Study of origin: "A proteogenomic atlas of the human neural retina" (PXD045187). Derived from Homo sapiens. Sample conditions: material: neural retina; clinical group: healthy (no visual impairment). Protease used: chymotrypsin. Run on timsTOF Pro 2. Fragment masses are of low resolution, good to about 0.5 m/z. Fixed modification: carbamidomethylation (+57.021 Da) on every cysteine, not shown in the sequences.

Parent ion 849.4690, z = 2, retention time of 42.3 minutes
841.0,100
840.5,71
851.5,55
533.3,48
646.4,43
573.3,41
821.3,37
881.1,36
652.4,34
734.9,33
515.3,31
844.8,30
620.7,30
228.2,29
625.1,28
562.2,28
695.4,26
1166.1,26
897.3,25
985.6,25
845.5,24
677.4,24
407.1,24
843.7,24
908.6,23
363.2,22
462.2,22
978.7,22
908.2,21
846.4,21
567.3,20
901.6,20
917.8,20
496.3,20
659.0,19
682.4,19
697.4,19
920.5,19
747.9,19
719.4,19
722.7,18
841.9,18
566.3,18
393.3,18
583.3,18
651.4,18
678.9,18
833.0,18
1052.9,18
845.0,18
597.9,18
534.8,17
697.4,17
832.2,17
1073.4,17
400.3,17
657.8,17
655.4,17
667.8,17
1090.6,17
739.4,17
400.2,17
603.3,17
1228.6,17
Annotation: 840.5 = p-18^2 | 533.3 = y5 | 646.4 = y6 | 515.3 = y5-18 | 363.2 = y3 | 566.3 = b6-17 | 583.3 = b6
What it could be: {"LLNNGAKMPILGLGTW": "very likely, 85%"}
Molecular formula: C78H128N20O20S; Calculated mass: 1696.9334 Da; Precursor mass error: -5.9 ppm; Share of listed intensity explained: 16%; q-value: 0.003